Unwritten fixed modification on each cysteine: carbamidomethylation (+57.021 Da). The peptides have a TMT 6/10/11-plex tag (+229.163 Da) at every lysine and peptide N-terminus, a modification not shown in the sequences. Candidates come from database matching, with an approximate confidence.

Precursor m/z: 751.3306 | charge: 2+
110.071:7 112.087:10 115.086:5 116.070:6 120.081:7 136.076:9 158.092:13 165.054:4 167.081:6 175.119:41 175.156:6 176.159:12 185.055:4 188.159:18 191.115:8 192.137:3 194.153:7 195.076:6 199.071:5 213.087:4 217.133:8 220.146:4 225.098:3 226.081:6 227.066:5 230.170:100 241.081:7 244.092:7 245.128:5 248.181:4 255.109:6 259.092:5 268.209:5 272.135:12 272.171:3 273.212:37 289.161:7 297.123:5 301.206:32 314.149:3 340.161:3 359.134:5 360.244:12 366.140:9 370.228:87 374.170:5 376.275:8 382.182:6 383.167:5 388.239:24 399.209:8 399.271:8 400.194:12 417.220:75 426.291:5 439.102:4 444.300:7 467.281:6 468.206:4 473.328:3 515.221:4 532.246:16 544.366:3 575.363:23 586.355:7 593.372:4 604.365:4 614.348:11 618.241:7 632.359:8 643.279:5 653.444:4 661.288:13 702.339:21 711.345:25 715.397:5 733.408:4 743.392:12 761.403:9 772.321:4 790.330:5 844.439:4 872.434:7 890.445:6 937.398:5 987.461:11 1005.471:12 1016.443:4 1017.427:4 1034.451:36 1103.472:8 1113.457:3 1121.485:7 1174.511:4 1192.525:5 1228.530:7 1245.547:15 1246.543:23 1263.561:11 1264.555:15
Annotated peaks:
112.087: imm(R-NH3)
120.081: imm(F)
158.092: y1-NH3
175.119: y1
217.133: internal-PF-CO
230.170: tag ion
241.081: internal-EE-H2O
244.092: internal-DQ
245.128: internal-PF
259.092: internal-EE
272.135: y2-NH3
273.212: a1
289.161: y2
301.206: b1
370.228: b2-H3PO4
374.170: internal-PFE
399.209: y3-H2O
400.194: y3-NH3
417.220: y3
467.281: b3-H3PO4
468.206: b2
515.221: y4-NH3
532.246: y4
614.348: b4-H3PO4
618.241: internal-PFEED
643.279: y5-H2O
661.288: y5
702.339: prec-H3PO4^2+
743.392: b5-H3PO4
772.321: y6-H2O
790.330: y6
872.434: b6-H3PO4
937.398: y7
987.461: b7-H3PO4
1016.443: y8-H2O
1017.427: y8-NH3
1034.451: y8
1103.472: y9-H3PO4
Ranked matches: {"AS[Phospho]PFEEDQNR": "99%"}
Modifications: phosphorylation on S2
Precursor error: +1.2 ppm
Backbone bonds with an ion: 9 of 9
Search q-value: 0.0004
Protein: Pumilio homolog 2 (PUM2, Q8TB72)
Location: 135-144
Species: Homo sapiens
Measured neutral mass: 1500.647 Da
Residues the ladder does not order: none

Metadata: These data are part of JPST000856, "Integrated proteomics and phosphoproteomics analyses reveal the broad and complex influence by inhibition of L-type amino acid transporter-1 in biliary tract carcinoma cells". Sample species: Homo sapiens. Sample details: strain: KKU-100; material: biliary tract cancer cells; extract: IMAC phosphopeptide enrichment. Enzymatic digestion was performed using trypsin. Instrument used: Q Exactive.